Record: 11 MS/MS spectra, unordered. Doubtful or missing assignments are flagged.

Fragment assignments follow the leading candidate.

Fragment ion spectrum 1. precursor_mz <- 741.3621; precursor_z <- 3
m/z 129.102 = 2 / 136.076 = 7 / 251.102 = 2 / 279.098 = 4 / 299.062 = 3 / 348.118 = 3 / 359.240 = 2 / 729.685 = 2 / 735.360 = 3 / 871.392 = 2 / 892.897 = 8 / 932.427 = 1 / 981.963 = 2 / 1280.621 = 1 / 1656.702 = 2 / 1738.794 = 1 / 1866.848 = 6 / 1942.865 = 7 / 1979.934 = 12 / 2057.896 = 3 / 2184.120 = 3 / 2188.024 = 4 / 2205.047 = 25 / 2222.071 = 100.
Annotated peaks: y3 +LAR 359.240, y16 1866.848, y17 +L 1979.934, b16 2+ 932.427, y17-NH3 2+ 981.963, parent-H2O 3+ 735.360, parent 2222.071
Best match: NKLNDLEDALQQAKEDLAR + a calcium ion in place of two protons (+37.947 Da) (site open) (uncertain)

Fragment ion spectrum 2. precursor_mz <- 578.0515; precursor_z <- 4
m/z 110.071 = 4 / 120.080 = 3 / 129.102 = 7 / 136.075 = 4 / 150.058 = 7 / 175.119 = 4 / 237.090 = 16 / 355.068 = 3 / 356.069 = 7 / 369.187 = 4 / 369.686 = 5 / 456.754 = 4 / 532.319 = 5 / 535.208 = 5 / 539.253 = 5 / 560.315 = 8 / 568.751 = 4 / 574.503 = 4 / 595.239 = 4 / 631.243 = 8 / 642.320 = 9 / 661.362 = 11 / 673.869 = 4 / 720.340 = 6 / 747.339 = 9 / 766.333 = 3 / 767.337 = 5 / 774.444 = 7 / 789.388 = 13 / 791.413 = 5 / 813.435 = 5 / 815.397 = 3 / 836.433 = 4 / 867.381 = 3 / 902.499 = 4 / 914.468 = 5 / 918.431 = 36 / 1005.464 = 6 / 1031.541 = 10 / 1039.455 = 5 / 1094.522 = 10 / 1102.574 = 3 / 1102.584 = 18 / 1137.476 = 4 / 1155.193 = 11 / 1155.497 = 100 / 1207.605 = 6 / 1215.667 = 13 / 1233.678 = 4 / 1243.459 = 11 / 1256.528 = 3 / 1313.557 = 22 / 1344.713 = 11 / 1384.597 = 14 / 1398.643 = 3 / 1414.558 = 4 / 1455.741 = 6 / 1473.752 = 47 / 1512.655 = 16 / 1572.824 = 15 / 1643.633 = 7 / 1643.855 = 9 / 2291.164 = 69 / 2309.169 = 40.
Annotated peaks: y1 +R 175.119, y4 +QTK 532.319, y5 +E 661.362, y6 +L 774.444, y7 +Q 902.499, y8 +E 1031.541, y9 +A 1102.584, y10 +L 1215.667, y11 +E 1344.713, y12 +E 1473.752, y13 +V 1572.824, y14 +A 1643.855, b6 2+ 369.187, b7 +V 836.433, b9 +EE 1094.522, b10 +L 1207.605, y12-H2O 1455.741, y14-H2O 2+ 813.435, b2-H2O 2+ 120.080, b6-NH3 720.340, b9-NH3 2+ 539.253, parent 2309.169, immonium H 110.071
Best match: QKH[Carbamidomethyl]SQAVEELAEQLEQTKR (uncertain); else QK[Carbamidomethyl]HSQAVEELAEQLEQTKR (outside chance); else [Carbamidomethyl]-QKHSQAVEELAEQLEQTKR (outside chance)
Positional isomers that this scan does not fully resolve.

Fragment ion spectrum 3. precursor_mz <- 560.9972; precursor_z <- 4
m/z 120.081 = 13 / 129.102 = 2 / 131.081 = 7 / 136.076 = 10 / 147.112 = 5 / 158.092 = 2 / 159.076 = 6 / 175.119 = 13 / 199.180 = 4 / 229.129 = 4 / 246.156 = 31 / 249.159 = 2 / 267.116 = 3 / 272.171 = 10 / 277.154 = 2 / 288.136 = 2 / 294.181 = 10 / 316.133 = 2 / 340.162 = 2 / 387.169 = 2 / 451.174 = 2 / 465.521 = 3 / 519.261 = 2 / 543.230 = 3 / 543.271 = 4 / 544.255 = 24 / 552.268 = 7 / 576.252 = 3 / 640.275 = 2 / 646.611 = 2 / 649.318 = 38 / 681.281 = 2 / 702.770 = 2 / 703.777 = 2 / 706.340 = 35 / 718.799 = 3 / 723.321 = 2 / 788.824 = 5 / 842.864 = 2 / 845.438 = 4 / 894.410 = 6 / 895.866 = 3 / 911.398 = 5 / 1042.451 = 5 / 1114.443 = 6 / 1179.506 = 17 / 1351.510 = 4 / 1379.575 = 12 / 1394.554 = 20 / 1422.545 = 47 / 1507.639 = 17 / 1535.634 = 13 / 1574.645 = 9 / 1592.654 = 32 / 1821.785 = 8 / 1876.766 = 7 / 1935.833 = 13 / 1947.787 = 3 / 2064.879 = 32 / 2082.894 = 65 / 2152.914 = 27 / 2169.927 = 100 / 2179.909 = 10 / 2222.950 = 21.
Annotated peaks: -
Best match: none found

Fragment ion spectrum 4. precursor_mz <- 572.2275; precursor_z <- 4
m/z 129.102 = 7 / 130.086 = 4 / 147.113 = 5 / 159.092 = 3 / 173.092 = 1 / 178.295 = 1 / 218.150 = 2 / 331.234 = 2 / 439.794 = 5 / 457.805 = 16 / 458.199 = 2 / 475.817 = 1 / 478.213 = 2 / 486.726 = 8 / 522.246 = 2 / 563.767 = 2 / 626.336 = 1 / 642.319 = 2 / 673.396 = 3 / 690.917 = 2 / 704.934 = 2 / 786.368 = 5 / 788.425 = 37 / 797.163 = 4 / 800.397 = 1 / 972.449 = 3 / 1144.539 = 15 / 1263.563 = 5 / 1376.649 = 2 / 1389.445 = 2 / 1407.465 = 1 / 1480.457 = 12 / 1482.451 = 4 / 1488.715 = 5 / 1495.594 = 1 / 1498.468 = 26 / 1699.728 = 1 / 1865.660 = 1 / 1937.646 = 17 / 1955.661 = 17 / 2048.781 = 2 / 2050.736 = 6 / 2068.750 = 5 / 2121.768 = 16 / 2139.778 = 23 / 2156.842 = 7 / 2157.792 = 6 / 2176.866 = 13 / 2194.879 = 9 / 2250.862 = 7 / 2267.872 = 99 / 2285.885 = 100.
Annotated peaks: y1 +K 147.113, y2 +A 218.150, y3 +L 331.234, y6 +RAD 673.396, y7 +D 788.425, y11 1263.563, y12 +L 1376.649, y15 +GD[Cation:Ca]L 1699.728, y18 +C[Carbamidomethyl]C[Carbamidomethyl]H 2156.842, b6 797.163, b12 1498.468, b16 1955.661, b17 +L 2068.750, b18 +A 2139.778, y1-H2O 129.102, y1-NH3 130.086, b12-H2O 1480.457, b16-H2O 1937.646, b17-H2O 2050.736, b18-H2O 2121.768, parent 2285.885, int(ADDR) 458.199
Best match: EC[Carbamidomethyl]C[Carbamidomethyl]HGDLLEC[Carbamidomethyl]ADDRADLAK with a calcium ion in place of two protons (+37.947 Da) (unlocalised) (probable)

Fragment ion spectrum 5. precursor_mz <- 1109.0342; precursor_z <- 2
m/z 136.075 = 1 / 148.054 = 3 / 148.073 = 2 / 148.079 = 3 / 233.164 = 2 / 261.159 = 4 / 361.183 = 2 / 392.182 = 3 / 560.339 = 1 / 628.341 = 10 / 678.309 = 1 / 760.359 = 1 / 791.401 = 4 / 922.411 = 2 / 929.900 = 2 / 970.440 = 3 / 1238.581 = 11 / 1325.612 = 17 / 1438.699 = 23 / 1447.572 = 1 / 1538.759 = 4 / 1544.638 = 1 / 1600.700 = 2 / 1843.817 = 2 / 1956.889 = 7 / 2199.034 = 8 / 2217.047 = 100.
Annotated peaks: y5 560.339, y14 1600.700, y17 +GSV 1843.817, y17 2+ 922.411, y18 +I 1956.889, b2 +FI 261.159, b9 970.440, b14 1544.638, a2 233.164, parent 2217.047
Best match: FIIGSVSEDNSEDEISNLVK with a sodium ion in place of a proton (+21.982 Da) (unlocalised) (uncertain)

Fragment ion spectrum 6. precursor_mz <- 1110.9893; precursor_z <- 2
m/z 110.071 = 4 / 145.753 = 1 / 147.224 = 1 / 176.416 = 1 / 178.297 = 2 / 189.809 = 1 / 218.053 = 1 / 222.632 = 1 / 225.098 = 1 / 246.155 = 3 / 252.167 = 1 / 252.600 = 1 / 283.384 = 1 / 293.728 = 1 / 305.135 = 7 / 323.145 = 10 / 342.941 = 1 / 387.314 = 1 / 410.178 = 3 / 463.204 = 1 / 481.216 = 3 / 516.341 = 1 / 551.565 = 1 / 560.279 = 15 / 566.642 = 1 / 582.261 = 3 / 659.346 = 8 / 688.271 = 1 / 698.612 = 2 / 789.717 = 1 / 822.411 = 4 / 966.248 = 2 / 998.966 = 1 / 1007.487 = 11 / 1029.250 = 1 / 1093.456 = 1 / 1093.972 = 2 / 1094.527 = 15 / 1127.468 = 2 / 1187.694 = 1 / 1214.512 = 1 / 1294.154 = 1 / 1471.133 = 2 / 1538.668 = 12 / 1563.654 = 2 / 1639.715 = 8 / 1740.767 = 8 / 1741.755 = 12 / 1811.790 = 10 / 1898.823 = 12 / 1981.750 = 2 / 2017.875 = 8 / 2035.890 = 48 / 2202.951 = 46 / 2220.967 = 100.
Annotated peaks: y20 1811.790, y21 +S 1898.823, y22 +H 2035.890, b3 +GQH 323.145, b4 +S 410.178, y22-H2O 2017.875, b3-H2O 305.135, parent 2220.967, immonium H 110.071
Best match: GQHSSGSGQSPGHGQRGSGSGQSP (uncertain)

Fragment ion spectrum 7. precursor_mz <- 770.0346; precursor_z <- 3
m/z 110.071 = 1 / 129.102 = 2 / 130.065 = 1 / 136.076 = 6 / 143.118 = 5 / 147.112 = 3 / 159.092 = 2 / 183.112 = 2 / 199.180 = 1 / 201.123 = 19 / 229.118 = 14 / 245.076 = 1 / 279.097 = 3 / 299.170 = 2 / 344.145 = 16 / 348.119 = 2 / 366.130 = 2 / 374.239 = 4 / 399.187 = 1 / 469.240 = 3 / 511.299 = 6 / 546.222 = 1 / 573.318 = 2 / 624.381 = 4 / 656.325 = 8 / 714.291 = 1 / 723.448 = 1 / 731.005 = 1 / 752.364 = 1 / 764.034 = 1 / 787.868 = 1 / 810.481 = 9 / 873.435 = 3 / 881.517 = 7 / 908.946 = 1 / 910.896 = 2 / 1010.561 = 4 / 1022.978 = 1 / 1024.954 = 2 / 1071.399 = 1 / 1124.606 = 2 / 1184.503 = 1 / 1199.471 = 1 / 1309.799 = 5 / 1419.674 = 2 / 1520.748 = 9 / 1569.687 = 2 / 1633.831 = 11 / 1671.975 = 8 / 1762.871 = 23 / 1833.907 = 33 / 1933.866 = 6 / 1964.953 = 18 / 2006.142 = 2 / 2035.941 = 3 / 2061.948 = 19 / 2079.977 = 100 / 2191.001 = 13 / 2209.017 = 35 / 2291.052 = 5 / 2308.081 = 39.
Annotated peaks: -
Best match: unknown

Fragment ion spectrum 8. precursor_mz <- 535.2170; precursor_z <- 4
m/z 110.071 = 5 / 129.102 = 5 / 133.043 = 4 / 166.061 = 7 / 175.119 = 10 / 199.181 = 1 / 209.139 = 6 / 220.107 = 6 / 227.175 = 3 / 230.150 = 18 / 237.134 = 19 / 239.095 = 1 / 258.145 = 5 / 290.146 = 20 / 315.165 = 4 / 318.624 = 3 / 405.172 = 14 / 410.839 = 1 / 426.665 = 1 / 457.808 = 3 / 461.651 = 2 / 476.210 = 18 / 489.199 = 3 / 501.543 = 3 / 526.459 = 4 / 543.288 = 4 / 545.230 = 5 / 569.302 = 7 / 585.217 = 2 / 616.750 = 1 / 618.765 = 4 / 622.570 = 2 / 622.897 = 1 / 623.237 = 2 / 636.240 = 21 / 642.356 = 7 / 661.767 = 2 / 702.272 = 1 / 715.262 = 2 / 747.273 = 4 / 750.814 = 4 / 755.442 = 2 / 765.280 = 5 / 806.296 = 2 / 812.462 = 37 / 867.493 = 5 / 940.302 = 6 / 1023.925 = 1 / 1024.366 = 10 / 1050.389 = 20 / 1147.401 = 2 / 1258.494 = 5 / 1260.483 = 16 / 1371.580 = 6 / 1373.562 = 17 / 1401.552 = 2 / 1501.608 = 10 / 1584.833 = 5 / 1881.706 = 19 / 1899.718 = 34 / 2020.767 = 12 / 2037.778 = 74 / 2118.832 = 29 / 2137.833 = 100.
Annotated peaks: y1 +R 175.119, y2 +D 290.146, y3 +D 405.172, y4 +A 476.210, y5 +C[Carbamidomethyl] 636.240, y5 2+ 318.624, y6 +E 765.280, b2 +VH 237.134, b9 1147.401, b10 +L 1260.483, b11 +L 1373.562, b12 3+ +E 501.543, y6-H2O 747.273, y9-NH3 2+ 545.230, y16-H2O 2020.767, a2 209.139, parent 2137.833, immonium H 110.071, immonium C(cam) 133.043
Best match: VHKEC[Carbamidomethyl]C[Carbamidomethyl]HGDLLEC[Carbamidomethyl]ADDR + an aluminium ion in place of three protons (+23.958 Da) (site open) (probable)

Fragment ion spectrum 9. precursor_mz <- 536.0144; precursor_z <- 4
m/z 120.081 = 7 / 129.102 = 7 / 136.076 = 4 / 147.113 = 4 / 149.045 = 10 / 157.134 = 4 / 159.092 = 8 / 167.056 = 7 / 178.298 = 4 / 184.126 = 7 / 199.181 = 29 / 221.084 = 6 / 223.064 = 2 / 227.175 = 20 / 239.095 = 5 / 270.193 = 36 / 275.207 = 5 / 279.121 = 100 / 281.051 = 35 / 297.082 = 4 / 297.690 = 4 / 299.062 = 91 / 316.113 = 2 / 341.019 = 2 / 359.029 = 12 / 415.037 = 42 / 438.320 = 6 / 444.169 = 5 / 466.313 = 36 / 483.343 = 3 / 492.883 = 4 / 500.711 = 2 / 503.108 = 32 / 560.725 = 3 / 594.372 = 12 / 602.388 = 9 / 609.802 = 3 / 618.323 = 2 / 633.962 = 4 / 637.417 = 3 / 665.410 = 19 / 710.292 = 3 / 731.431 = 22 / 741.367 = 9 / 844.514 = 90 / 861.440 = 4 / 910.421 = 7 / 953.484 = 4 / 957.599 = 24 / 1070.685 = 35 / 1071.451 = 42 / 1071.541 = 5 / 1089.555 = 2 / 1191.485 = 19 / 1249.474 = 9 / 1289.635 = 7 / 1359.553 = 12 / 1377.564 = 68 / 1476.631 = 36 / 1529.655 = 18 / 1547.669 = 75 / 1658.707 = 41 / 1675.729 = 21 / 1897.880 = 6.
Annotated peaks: y1 +K 147.113, y10 2+ 560.725, y11 +A 1191.485, y12 +W 1377.564, y13 +V 1476.631, y13 3+ 492.883, y14 +A 1547.669, y15 +Q 1675.729, b2 +RI 270.193, b3 2+ +P 184.126, b4 +V 466.313, b5 +Q 594.372, b5 2+ 297.690, b6 +A 665.410, b17 1897.880, y1-H2O 129.102, y12-H2O 1359.553, y14-H2O 1529.655, y15-NH3 1658.707, a4 438.320, a6 637.417, immonium W 159.092
Best match: RIPVQAVWAGWGHASENPK and a calcium ion in place of two protons (+37.947 Da), position not fixed by the fragments (probable)

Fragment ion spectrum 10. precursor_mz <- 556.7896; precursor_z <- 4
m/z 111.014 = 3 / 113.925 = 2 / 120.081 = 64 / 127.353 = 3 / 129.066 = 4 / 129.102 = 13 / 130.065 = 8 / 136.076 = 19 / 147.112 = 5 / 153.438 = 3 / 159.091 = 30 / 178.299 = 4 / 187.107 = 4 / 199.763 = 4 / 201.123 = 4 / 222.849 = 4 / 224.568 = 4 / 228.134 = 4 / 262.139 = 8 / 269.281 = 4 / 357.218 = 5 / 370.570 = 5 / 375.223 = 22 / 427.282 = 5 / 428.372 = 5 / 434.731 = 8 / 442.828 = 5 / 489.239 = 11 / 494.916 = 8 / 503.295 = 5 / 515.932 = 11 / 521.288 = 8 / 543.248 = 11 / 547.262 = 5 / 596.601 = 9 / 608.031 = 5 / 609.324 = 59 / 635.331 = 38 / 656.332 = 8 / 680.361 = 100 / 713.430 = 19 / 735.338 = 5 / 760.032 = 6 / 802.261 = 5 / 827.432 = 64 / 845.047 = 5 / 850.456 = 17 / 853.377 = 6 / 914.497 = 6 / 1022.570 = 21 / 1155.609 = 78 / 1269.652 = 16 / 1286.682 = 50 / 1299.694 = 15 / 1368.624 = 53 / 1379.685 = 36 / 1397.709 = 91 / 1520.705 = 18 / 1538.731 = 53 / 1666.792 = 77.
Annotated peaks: y1 +K 147.112, y2 +D 262.139, y3 +I 375.223, y5 +SF 609.324, y6 +A 680.361, y7 +F 827.432, b4 543.248, b5 +I 656.332, b8 2+ +K[Carbamidomethyl]SL 521.288, b9 +N 1155.609, b10 +N 1269.652, b10 2+ 635.331, b11 +Q 1397.709, y1-H2O 129.102, int(SL) 201.123, int(LN) 228.134, immonium F 120.081
Best match: EREQIK[Carbamidomethyl]SLNNQFASFIDK (favoured)

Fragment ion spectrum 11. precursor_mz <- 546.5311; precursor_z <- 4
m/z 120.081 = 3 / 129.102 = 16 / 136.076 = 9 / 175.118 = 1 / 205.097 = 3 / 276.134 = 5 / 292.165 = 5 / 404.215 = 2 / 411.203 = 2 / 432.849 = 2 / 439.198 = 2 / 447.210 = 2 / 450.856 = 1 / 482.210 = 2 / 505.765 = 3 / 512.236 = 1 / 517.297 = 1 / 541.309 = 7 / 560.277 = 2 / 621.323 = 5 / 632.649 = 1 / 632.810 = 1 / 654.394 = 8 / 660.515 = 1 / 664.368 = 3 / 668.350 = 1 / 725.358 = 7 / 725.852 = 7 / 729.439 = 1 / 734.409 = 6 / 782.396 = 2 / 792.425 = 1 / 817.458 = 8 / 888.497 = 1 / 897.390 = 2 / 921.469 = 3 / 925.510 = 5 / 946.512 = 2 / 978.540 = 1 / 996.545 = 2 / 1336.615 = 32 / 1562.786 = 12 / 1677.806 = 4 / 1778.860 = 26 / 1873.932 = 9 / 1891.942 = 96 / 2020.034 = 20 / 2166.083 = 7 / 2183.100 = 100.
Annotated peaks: y1 +R 175.118, y8 2+ 447.210, y12 1336.615, y13 2+ +I 725.358, y14 +I 1562.786, y15 +D 1677.806, y16 +T 1778.860, y17 +I 1891.942, y18 +K 2020.034, y18 4+ 505.765, b2 +YK 292.165, b5 +ITD 621.323, b6 +I 734.409, y17-H2O 1873.932, parent 2183.100, immonium Y 136.076
Best match: YKITDIIGKEEGIGPENLR, carrying a calcium ion in place of two protons (+37.947 Da) at an undetermined site (probable)

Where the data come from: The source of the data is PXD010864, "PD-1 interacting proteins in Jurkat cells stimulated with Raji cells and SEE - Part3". The material is from Homo sapiens. Affinity purification-mass spectrometry of Twin-Strep-tagged PD-1 expressed in Jurkat T cells to define the PD-1 interactome after contact with Raji B cells, with or without PD-L1 and the superantigen SEE. Cells were lysed before or 2 and 5 min after contact, with untagged PD-1 Jurkat cells as specificity controls, in three biological replicates. The runs here are peak lists from data-dependent runs used for spectral library building. Protease for the digest: trypsin. Acquisition instrument: Orbitrap Fusion Lumos. Fragments with a clear isotope pattern were recalculated as singly charged ions.